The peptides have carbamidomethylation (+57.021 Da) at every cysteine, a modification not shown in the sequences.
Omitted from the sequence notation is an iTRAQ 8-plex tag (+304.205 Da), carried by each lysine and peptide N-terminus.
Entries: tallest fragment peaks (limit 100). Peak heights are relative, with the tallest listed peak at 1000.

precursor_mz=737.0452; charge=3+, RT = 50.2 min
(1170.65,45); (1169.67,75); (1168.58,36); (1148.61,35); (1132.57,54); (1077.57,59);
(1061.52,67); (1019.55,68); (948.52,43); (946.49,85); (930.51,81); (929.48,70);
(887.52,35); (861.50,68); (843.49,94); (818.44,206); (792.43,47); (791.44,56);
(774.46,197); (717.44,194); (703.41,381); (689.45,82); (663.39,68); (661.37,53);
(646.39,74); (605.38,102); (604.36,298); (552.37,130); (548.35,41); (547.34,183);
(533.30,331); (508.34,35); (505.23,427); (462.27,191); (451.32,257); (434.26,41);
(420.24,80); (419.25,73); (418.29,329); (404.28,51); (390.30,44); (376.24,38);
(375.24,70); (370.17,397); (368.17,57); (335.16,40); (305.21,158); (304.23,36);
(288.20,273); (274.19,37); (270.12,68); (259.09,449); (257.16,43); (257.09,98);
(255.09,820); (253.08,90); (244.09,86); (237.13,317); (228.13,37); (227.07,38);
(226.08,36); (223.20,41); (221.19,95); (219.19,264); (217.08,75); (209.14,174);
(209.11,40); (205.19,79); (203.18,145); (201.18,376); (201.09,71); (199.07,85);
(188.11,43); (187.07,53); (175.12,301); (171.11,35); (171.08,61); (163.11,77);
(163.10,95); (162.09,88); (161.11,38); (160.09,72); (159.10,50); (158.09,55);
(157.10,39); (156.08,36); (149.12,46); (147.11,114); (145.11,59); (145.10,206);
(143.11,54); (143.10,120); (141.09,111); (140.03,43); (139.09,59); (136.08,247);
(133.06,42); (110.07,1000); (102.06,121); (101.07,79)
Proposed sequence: LEGLGSSEADQDGLASTVR
Match confidence: 99%
Modified residues: only the fixed ones
Molecular formula: C84[13C]7H153N26[15N]O36
Error: -1.8 ppm
Explained intensity: 30%
Backbone bonds with an ion: 18 of 18
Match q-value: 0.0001
From protein: Cytoskeleton-associated protein 4 (CKAP4, Q07065)
Position in protein: 455-473
Taxon: Homo sapiens
Observed mass: 2208.114 Da
Order not fixed by the main ion series: none
Assignments:
mz,ion
703.41,y7
533.30,y5
418.29,b1
175.12,y1
604.36,b3
818.44,y8
774.46,b5
717.44,b4
462.27,y4
547.34,b2
102.06,immonium E
843.49,b6-H2O
946.49,y9
689.45,a4
930.51,b7-H2O
101.07,immonium Q
646.39,y6
375.24,y3
929.48,y9-NH3
861.50,b6
1061.52,y10
1077.57,b8
158.09,y1-NH3
1132.57,y11
390.30,a1
257.16,y2-NH3
948.52,b7
228.13,int GLG
274.19,y2
1148.61,b9

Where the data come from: The sample originates from Homo sapiens. Sample conditions: material: uterosacral ligament connective tissue. Digestion was done with trypsin. Acquired on Q Exactive.